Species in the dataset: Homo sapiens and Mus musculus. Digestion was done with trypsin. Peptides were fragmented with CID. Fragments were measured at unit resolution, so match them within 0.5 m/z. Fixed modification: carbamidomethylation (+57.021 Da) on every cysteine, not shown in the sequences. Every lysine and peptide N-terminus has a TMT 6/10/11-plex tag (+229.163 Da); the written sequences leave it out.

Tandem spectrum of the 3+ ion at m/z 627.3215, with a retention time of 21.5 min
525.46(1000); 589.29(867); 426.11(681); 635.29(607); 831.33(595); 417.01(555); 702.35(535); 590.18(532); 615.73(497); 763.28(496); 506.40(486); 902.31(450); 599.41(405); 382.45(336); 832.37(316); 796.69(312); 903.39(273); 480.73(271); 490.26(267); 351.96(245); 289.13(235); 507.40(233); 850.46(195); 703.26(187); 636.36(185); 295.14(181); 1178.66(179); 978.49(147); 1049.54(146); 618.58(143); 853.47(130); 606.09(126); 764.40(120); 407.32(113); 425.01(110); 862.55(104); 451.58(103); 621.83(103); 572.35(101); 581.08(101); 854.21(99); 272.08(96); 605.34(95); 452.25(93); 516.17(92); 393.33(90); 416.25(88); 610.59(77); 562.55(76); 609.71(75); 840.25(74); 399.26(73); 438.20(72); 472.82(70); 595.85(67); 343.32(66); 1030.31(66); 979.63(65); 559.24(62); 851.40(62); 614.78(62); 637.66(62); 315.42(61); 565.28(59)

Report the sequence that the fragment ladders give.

With m/z 627.3215 and charge 3+, the precursor has a neutral mass of 1878.943 Da.

Series: y; read from: C-terminus; start: water plus a proton (19.018):
y2 289.13: +270.11 = tentatively N + R, order unknown
y3 426.11: +136.98 = H
y4 589.29: +163.18 = Y
y5 702.35: +113.06 = L/I
y6 831.33: +128.98 = E
y7 902.31: +70.98 = A
y8 1030.31: +128.00 = Q
Remainder from the last y ion to MH+: 849.64 = an unread stretch

Stepping through the b ions from the N-terminus, beginning from a proton (1.007):
b1 393.33: +392.32 = Y with the terminal +229.16
b2 506.40: +113.07 = L/I
b3 635.29: +128.89 = E
b4 763.28: +127.99 = Q
b5 850.46: +87.18 = S
b6 978.49: +128.03 = Q
b7 1049.54: +71.05 = A
b8 1178.66: +129.12 = E

The steps fix YLEQSQAELYH<gap 270.11>, where a mass stands for residues that they leave open. L stands for leucine or isoleucine, which have the same mass.

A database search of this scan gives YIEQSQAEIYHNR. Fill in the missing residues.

Gap 270.11 -> NR (270.144)
The peptide's calculated mass is 1878.943 Da.

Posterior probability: 0.99
Annotated peaks:
272.08: y2-NH3 or y6-H2O^3
289.13: y2
295.14: y4^2
351.96: y5^2
393.33: b1
407.32: y6-H2O^2
416.25: y6^2
426.11: y3
451.58: y7^2
480.73: b6-H2O^2
490.26: b6^2
506.40: b2
516.17: y8^2 or b7-H2O^2
525.46: b7^2
559.24: y9^2
589.29: y4
635.29: b3
636.36: b3 13C
702.35: y5
703.26: y5 13C
763.28: b4
764.40: b4 13C
796.69: b11^2
831.33: y6
832.37: y6 13C
850.46: b5
851.40: b5 13C
853.47: b12^2
902.31: y7
903.39: y7 13C
978.49: b6
979.63: b6 13C
1030.31: y8
1049.54: b7
1178.66: b8